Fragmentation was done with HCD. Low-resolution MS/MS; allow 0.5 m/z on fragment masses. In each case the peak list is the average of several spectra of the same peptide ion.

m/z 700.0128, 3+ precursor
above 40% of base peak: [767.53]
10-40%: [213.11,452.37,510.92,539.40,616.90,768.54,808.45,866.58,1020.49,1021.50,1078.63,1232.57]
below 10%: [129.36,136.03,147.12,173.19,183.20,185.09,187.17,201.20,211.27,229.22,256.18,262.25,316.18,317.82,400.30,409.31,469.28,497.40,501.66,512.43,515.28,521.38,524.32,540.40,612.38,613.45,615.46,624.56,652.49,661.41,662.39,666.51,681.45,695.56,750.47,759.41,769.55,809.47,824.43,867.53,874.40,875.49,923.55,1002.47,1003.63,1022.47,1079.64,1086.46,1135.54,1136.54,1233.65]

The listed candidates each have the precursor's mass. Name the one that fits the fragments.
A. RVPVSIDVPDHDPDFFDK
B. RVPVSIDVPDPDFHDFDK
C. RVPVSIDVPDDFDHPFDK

Candidate B, RVPVSIDVPDPDFHDFDK. Per candidate, the matched b and y ions number 17 for A, 20 for B and 16 for C.

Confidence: 0.99
Ion assignments: y1 147.12; b2 256.18; y2 262.25; y3 409.31; b4 452.37; y8++ 510.92; b5-H2O 521.38; y4 524.32; b5 539.40; b5 13C 540.40; y10++ 616.90; b6 652.49; y5 661.41; y11++ 666.51; b7-NH3 750.47; b7 767.53; b7 13C 768.54; y6 808.45; y6 13C 809.47; b8 866.58; b8 13C 867.53; y7 923.55; y8-H2O 1002.47; y8-H2O 13C 1003.63; y8 1020.49; y8 13C 1021.50; b10 1078.63; b10 13C 1079.64; y9 1135.54; y9 13C 1136.54; y10 1232.57; y10 13C 1233.65